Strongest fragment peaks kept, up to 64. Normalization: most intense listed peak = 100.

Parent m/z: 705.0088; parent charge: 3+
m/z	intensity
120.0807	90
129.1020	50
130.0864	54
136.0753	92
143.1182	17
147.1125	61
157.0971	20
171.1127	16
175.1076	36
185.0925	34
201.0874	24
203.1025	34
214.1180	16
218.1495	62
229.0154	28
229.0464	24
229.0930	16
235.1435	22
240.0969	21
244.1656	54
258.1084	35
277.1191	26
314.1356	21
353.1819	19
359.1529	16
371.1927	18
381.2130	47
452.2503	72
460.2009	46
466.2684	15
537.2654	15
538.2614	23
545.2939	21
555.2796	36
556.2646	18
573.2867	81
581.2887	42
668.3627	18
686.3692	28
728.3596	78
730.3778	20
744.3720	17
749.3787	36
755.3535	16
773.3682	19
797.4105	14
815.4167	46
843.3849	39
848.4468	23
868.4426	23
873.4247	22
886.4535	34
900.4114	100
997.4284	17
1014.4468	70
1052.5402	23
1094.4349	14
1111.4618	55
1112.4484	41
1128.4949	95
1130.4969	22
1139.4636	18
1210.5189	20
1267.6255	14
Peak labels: y8 at 900.4114 | y10 at 1128.4949 | Imm-Y at 136.0753 | Imm-F at 120.0807 | b5 at 573.2867 | y6 at 728.3596 | y4 at 452.2503 | y9 at 1014.4468 | y2 at 218.1495 | y1 at 147.1125 | y10-NH3 at 1111.4618 | y1-NH3 at 130.0864 | y1-H2O at 129.1020 | y3 at 381.2130 | b7 at 815.4167 | b4 at 460.2009 | y5 at 581.2887 | y7 at 843.3849 | b5-H2O at 555.2796 | a2 at 175.1076 | internal EQ at 258.1084 | b2 at 203.1025 | b2-H2O at 185.0925 | b8 at 886.4535 | b6 at 686.3692 | internal FE at 277.1191 | internal EA at 201.0874 | b8-H2O at 868.4426 | a5 at 545.2939 | internal EQ-H2O at 240.0969 | b3-H2O at 314.1356 | internal EQL-H2O at 353.1819 | b6-H2O at 668.3627 | internal EQL at 371.1927 | b5-NH3 at 556.2646 | internal AV-CO at 143.1182 | y9-NH3 at 997.4284 | internal NN at 229.0930 | internal VN at 214.1180 | internal AV at 171.1127 | internal TEQ at 359.1529 | b7-H2O at 797.4105
First choice: TTEQLIEAVNNGDFEAYAK
Est. probability: 99%
Chemical formula: C92H141N23O34
Intensity explained: 78%
Backbone bonds with an ion: 16 of 18
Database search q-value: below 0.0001
Protein's organism: Homo sapiens
Observed mass: 2112.005 Da
Order not shown by the fragments: E3-Q4
Likely co-fragmented peptide: DKITGQSLGYGFVNYIDPK (3+, m/z 705.70): y2 at 244.1656 | y6 at 749.3787 | y7 at 848.4468 | y9 at 1052.5402 | b12 at 1267.6255

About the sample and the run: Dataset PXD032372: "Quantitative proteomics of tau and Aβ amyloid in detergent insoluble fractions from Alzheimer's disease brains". Species sampled: Homo sapiens. The sample: material: frontal cortex; clinical group: Alzheimer's disease. Enzyme used for proteolysis: trypsin. Instrument used: Orbitrap Eclipse. Fragmentation used: HCD.